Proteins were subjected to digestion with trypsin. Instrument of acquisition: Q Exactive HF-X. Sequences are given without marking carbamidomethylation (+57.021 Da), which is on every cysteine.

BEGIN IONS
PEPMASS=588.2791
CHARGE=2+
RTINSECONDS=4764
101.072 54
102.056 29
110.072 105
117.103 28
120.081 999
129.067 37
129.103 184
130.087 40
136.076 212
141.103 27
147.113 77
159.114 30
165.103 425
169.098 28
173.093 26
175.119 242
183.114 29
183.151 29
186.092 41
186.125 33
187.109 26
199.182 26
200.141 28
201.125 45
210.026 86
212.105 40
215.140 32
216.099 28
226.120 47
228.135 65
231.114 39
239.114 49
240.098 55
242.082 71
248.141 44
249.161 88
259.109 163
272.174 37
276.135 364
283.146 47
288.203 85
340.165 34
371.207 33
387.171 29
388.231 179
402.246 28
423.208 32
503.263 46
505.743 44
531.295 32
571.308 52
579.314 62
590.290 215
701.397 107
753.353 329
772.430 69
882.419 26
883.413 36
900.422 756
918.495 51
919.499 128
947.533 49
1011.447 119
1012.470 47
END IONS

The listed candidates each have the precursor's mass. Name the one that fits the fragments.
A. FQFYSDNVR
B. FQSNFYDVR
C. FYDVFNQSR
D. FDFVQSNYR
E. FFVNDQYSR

The answer is A, FQFYSDNVR.

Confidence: 0.99
Fragment ions: imm(Q) at 101.072; imm(F) at 120.081; imm(Y) at 136.076; y1 at 175.119; a2 at 248.141; b2-NH3 at 259.109; b2 at 276.135; y3-NH3 at 371.207; y3 at 388.231; b3 at 423.208; y4 at 503.263; y8-H2O(2+) at 505.743; y5 at 590.290; y6 at 753.353; y7-H2O at 882.419; y7 at 900.422; y8-NH3 at 1011.447